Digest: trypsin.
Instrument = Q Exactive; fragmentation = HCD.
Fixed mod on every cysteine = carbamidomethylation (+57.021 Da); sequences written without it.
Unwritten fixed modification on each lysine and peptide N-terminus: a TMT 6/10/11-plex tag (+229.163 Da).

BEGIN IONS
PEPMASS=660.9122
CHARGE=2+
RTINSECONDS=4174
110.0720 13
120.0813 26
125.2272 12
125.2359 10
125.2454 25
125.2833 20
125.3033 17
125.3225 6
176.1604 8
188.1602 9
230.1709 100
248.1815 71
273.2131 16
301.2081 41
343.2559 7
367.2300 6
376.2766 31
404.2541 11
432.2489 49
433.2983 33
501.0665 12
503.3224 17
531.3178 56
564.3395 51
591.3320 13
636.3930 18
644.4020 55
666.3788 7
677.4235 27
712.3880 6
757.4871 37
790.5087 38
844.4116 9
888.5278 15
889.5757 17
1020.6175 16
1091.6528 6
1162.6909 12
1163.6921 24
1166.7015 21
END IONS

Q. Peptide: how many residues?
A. Residues: 8.

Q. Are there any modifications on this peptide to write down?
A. No, there is none to report.

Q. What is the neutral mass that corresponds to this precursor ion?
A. Take the m/z, subtract 1.00728, multiply what remains by 2, and you get 1319.810 Da.

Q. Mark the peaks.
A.
y1 +K	376.2766
y2 +G	433.2983
y3 +M	564.3395
y4 +I	677.4235
y5 +L	790.5087
y6 +V	889.5757
y7 +M	1020.6175
b1 +A	301.2081
b2 +M	432.2489
b3 +V	531.3178
b4 +L	644.4020
b5 +I	757.4871
b6 +M	888.5278
a1	273.2131
a2	404.2541
a3	503.3224
intact tag	230.1709

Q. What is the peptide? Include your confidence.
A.
  AMVLIMGK - 0.99